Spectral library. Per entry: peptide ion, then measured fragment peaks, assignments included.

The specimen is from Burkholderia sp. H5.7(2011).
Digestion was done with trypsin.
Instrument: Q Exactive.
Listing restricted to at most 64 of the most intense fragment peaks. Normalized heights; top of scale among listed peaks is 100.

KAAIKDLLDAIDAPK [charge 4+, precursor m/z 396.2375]
- add_peak(129.102, 44) = y1-H2O
- add_peak(147.113, 9) = y1
- add_peak(159.077, 7)
- add_peak(201.123, 5)
- add_peak(226.156, 20) = y2-H2O
- add_peak(244.140, 8)
- add_peak(244.166, 100) = y2
- add_peak(303.650, 10)
- add_peak(303.689, 9)
- add_peak(315.204, 28) = y3
- add_peak(370.739, 9) = b7++
- add_peak(384.261, 9) = b4
- add_peak(386.255, 6)
- add_peak(413.281, 7)
- add_peak(430.230, 85) = y4
- add_peak(484.792, 11) = b9++
- add_peak(543.310, 6) = y5
- add_peak(656.355, 7)
- add_peak(740.467, 18) = b7
- add_peak(926.534, 7)
Confidence: 0.99

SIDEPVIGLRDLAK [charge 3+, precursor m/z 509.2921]
- add_peak(110.071, 6)
- add_peak(120.081, 8)
- add_peak(128.107, 6)
- add_peak(129.102, 12) = y1-H2O
- add_peak(130.086, 6) = y1-NH3
- add_peak(136.076, 5)
- add_peak(147.112, 13) = y1
- add_peak(155.081, 3)
- add_peak(169.133, 18) = internal PV-CO
- add_peak(173.128, 100) = a2
- add_peak(175.119, 8)
- add_peak(177.102, 3)
- add_peak(181.060, 2)
- add_peak(185.165, 3)
- add_peak(197.128, 14) = internal PV
- add_peak(199.181, 2)
- add_peak(201.123, 14) = b2
- add_peak(210.025, 3)
- add_peak(217.081, 7) = internal DE-CO
- add_peak(218.149, 2) = y2
- add_peak(228.133, 2)
- add_peak(245.077, 9) = internal DE
- add_peak(268.165, 3)
- add_peak(303.678, 5)
- add_peak(310.213, 2) = internal PVI
- add_peak(316.149, 3) = b3
- add_peak(331.233, 2) = y3
- add_peak(342.127, 7) = internal DEP
- add_peak(379.199, 2)
- add_peak(395.222, 3)
- add_peak(413.200, 2)
- add_peak(441.194, 3) = internal DEPV
- add_peak(443.281, 2) = y8++
- add_peak(465.230, 8)
- add_peak(491.260, 6)
- add_peak(496.251, 15)
- add_peak(502.297, 6)
- add_peak(541.338, 30) = y10++
- add_peak(560.311, 3)
- add_peak(596.855, 3) = y11-H2O++
- add_peak(605.854, 2) = y11++
- add_peak(609.333, 9)
- add_peak(615.377, 4)
- add_peak(634.388, 2)
- add_peak(647.344, 8)
- add_peak(663.370, 12) = y12++
- add_peak(683.362, 2)
- add_peak(722.421, 2)
- add_peak(751.448, 2)
- add_peak(772.466, 22) = y7
- add_peak(775.402, 2)
- add_peak(797.417, 2)
- add_peak(798.406, 2)
- add_peak(809.444, 8)
- add_peak(814.455, 3)
- add_peak(885.547, 22) = y8
- add_peak(907.575, 2)
- add_peak(911.492, 2)
- add_peak(935.549, 3)
- add_peak(936.566, 2)
- add_peak(937.510, 3)
- add_peak(984.613, 3) = y9
- add_peak(1081.656, 8) = y10
Confidence: 0.99

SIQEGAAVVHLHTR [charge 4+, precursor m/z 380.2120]
- add_peak(110.072, 37) = immonium H
- add_peak(120.081, 11)
- add_peak(128.108, 8)
- add_peak(129.066, 11) = internal GA
- add_peak(129.102, 21)
- add_peak(130.086, 5)
- add_peak(136.076, 7)
- add_peak(143.118, 32) = internal AV-CO
- add_peak(147.113, 6)
- add_peak(157.134, 6)
- add_peak(166.061, 8)
- add_peak(171.113, 13) = internal AV
- add_peak(171.149, 9)
- add_peak(173.129, 100) = a2
- add_peak(175.119, 30) = y1
- add_peak(183.150, 9)
- add_peak(185.165, 5)
- add_peak(187.144, 11)
- add_peak(195.077, 7)
- add_peak(197.129, 22)
- add_peak(200.104, 6) = internal GAA
- add_peak(201.124, 22) = b2
- add_peak(209.140, 5) = internal VH-CO
- add_peak(213.087, 6)
- add_peak(215.139, 11)
- add_peak(220.107, 6)
- add_peak(223.157, 6) = internal HL-CO
- add_peak(237.135, 15) = internal VH
- add_peak(241.082, 13)
- add_peak(242.151, 5) = internal IQ
- add_peak(251.151, 11) = internal HL
- add_peak(258.107, 10) = internal QE
- add_peak(274.187, 13)
- add_peak(276.167, 12) = y2
- add_peak(297.120, 5) = internal QEG-H2O
- add_peak(298.103, 10)
- add_peak(315.131, 8) = internal QEG
- add_peak(329.182, 9) = b3
- add_peak(332.188, 74) = y5++
- add_peak(336.203, 6) = internal VVH
- add_peak(369.140, 5)
- add_peak(387.272, 10)
- add_peak(413.226, 41) = y3
- add_peak(431.258, 24) = y7++
- add_peak(433.904, 13)
- add_peak(435.269, 13)
- add_peak(439.195, 6)
- add_peak(458.221, 5) = b4
- add_peak(466.775, 41) = y8++
- add_peak(484.804, 9)
- add_peak(498.304, 6)
- add_peak(502.294, 5) = y9++
- add_peak(502.792, 5) = y9++ M+1
- add_peak(515.246, 5) = b5
- add_peak(516.315, 22)
- add_peak(526.310, 68) = y4
- add_peak(530.804, 13) = y10++
- add_peak(538.262, 7)
- add_peak(545.326, 7)
- add_peak(548.315, 8)
- add_peak(637.332, 6)
- add_peak(646.366, 5)
- add_peak(663.370, 50) = y5
- add_peak(762.439, 23) = y6
Confidence: 0.99

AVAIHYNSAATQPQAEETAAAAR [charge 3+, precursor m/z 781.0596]
- add_peak(171.113, 6) = b2
- add_peak(173.092, 3) = internal AT
- add_peak(175.119, 4) = y1
- add_peak(198.124, 5) = internal QP-CO
- add_peak(212.103, 3) = internal TQ-H2O
- add_peak(226.119, 23) = internal QP
- add_peak(230.114, 8) = internal TQ
- add_peak(242.150, 4) = b3
- add_peak(246.156, 3) = y2
- add_peak(283.141, 2)
- add_peak(297.156, 8) = internal PQA
- add_peak(317.193, 5) = y3
- add_peak(337.151, 4)
- add_peak(388.231, 6) = y4
- add_peak(426.198, 5) = internal PQAE
- add_peak(428.719, 3) = b8++
- add_peak(450.240, 4)
- add_peak(455.235, 3) = b9-H2O++
- add_peak(459.269, 7) = y5
- add_peak(464.235, 3) = b9++
- add_peak(464.301, 3) = a5
- add_peak(492.296, 8) = b5
- add_peak(499.756, 3) = b10++
- add_peak(500.250, 4) = y10-H2O++
- add_peak(541.277, 5) = b11-H2O++
- add_peak(548.773, 3) = y11-H2O++
- add_peak(549.266, 10) = y11-NH3++
- add_peak(549.781, 6)
- add_peak(555.239, 5) = internal PQAEE
- add_peak(557.779, 44) = y11++
- add_peak(560.316, 15) = y6
- add_peak(605.305, 3) = b12-H2O++
- add_peak(612.805, 5) = y12-H2O++
- add_peak(644.282, 3)
- add_peak(655.358, 9) = b6
- add_peak(689.359, 19) = y7
- add_peak(727.317, 3)
- add_peak(757.364, 3)
- add_peak(769.398, 7) = b7
- add_peak(818.402, 25) = y8
- add_peak(828.404, 5)
- add_peak(838.429, 4) = b8-H2O
- add_peak(856.432, 9) = b8
- add_peak(873.382, 2)
- add_peak(889.440, 47) = y9
- add_peak(899.452, 3)
- add_peak(909.460, 9) = b9-H2O
- add_peak(911.439, 5)
- add_peak(927.470, 17) = b9
- add_peak(998.508, 26) = b10
- add_peak(1000.478, 7) = y10-NH3
- add_peak(1017.499, 9) = y10
- add_peak(1055.531, 2)
- add_peak(1079.510, 3)
- add_peak(1081.545, 15) = b11-H2O
- add_peak(1096.545, 3) = y11-H2O
- add_peak(1097.528, 3) = y11-NH3
- add_peak(1098.556, 3)
- add_peak(1099.556, 8) = b11
- add_peak(1114.552, 100) = y11
- add_peak(1209.606, 10) = b12-H2O
- add_peak(1225.599, 3)
- add_peak(1227.614, 18) = b12
- add_peak(1242.616, 2) = y12
Confidence: 0.99

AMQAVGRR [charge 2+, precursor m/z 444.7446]
- add_peak(70.066, 62)
- add_peak(72.081, 24) = immonium V
- add_peak(73.047, 8)
- add_peak(74.061, 17)
- add_peak(84.045, 30) = immonium Q-NH3
- add_peak(84.081, 63)
- add_peak(86.097, 25)
- add_peak(87.056, 7)
- add_peak(91.058, 17)
- add_peak(101.072, 89) = immonium Q
- add_peak(102.055, 15)
- add_peak(104.053, 17) = immonium M
- add_peak(110.072, 52)
- add_peak(112.087, 30) = immonium R-NH3
- add_peak(127.087, 90)
- add_peak(129.103, 49)
- add_peak(130.087, 8)
- add_peak(136.076, 48)
- add_peak(143.118, 9)
- add_peak(147.113, 21)
- add_peak(159.077, 9)
- add_peak(167.056, 9)
- add_peak(175.091, 93) = a2
- add_peak(175.119, 100) = y1
- add_peak(200.104, 17) = internal QA
- add_peak(203.084, 33) = b2
- add_peak(207.113, 8)
- add_peak(209.589, 17)
- add_peak(235.145, 9)
- add_peak(303.675, 7)
- add_peak(326.188, 17)
- add_peak(328.171, 7)
- add_peak(331.144, 43) = b3
- add_peak(334.702, 9)
- add_peak(335.193, 33) = y6-NH3++
- add_peak(341.019, 6)
- add_peak(343.707, 43) = y6++
- add_peak(359.028, 96)
- add_peak(366.850, 29)
- add_peak(371.216, 30) = y3-NH3
- add_peak(388.244, 7) = y3
- add_peak(391.675, 6)
- add_peak(402.181, 22) = b4
- add_peak(402.309, 6)
- add_peak(409.228, 43) = y7++
- add_peak(427.230, 8)
- add_peak(435.742, 7) = precursor-H2O++
- add_peak(436.234, 21) = precursor-NH3++
- add_peak(436.733, 21) = precursor-NH3++ M+1
- add_peak(466.224, 6)
- add_peak(470.285, 22) = y4-NH3
- add_peak(478.238, 22)
- add_peak(487.311, 21) = y4
- add_peak(512.292, 9)
- add_peak(516.323, 6)
- add_peak(531.286, 7)
- add_peak(541.320, 45) = y5-NH3
- add_peak(558.346, 25) = y5
- add_peak(652.354, 9)
- add_peak(669.381, 50) = y6-NH3
- add_peak(670.372, 13)
- add_peak(686.401, 20) = y6
- add_peak(714.369, 15) = b7
- add_peak(732.388, 38)
Confidence: 0.99